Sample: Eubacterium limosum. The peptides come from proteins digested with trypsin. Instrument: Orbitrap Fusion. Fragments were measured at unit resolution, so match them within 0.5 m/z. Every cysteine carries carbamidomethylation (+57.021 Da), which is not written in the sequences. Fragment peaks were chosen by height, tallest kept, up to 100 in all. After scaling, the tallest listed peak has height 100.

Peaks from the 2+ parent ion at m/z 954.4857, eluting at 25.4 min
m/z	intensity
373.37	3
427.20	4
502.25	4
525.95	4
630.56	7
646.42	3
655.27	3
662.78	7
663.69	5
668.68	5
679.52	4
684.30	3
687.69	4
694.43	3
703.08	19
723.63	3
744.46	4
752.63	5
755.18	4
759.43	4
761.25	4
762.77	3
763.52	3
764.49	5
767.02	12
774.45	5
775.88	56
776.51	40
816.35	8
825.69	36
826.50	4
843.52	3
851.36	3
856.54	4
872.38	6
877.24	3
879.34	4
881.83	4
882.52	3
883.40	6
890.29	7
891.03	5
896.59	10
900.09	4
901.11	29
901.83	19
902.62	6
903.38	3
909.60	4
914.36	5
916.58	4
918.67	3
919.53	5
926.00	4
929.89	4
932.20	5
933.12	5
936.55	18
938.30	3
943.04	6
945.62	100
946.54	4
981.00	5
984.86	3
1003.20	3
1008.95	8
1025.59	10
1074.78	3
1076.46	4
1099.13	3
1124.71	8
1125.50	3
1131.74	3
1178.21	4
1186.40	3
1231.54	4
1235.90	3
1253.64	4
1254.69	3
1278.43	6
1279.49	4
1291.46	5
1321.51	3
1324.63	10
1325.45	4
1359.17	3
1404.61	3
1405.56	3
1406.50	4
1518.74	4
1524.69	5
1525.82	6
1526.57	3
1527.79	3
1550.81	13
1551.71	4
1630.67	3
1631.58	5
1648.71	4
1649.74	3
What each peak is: 373.37 -> y3 | 502.25 -> y4 | 630.56 -> y5 | 759.43 -> y6 | 896.59 -> y7 | 1025.59 -> y8 | 1124.71 -> y9 | 1253.64 -> y10 | 1324.63 -> y11 | 1550.81 -> y13 | 775.88 -> y13++ | 825.69 -> y14++ | 655.27 -> b6 | 883.40 -> b8 | 1278.43 -> b11 | 1648.71 -> b14 | 767.02 -> y13-H2O++ | 1518.74 -> b13-NH3 | 427.20 -> a4 | 945.62 -> precursor-H2O++ | 1254.69 -> y10 isotope | 1279.49 -> b11 isotope | 1325.45 -> y11 isotope | 1551.71 -> y13 isotope
Potential peptides:
* EEVPEAEVEHEKEILK (confidence 0.99)
Mods: none
Molecular formula: C83H134N20O31
Explained intensity: 44%
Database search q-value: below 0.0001
Precursor neutral mass: 1906.957 Da
Stretches of unproven order: P4-E5, L15-K16